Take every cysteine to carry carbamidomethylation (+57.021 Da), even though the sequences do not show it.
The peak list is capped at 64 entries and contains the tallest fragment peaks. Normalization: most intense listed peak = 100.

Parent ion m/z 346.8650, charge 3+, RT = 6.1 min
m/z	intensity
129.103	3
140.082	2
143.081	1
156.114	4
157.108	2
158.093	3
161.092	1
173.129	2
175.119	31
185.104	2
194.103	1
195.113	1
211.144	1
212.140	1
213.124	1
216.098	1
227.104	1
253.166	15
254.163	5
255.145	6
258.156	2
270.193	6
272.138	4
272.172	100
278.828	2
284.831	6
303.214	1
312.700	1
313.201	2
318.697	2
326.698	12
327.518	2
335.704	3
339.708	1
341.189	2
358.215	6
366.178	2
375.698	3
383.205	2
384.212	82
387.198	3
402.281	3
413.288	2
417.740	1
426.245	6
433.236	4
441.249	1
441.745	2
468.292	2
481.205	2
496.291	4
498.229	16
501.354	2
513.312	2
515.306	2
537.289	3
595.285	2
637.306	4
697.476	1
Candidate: LRPERDPR (confidence 0.95)
Molecular formula: C43H75N17O13; Calculated mass: 1037.5730 Da; Error: +0.1 ppm; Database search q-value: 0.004; Measured neutral mass: 1037.573 Da
Annotation: 175.119 [y1+], 272.172 [y2+], 387.198 [y3+], 194.103 [y3++], 270.193 [b2+], 496.291 [b4+], 326.698 [b5++], 384.212 [b6++], 157.108 [y1-H2O+], 158.093 [y1-NH3+], 254.163 [y2-H2O+], 255.145 [y2-NH3+], 253.166 [b2-NH3+], 375.698 [b6-NH3++], 468.292 [a4+], 341.189 [prec-NH3+++], 227.104 [internal PE], 272.138 [internal RD], 383.205 [internal RPE], 498.229 [internal PERD], 595.285 [internal PERDP]

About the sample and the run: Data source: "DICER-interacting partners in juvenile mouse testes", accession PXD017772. This one is from Mus musculus. Experimental condition: material: testis lysate; time: 17-18 days postpartum; treatment: anti-DICER immunoprecipitation; extract: immunoprecipitate, on-bead trypsin digest. Digested with trypsin. Spectra from Q Exactive HF-X, fragmentation method HCD.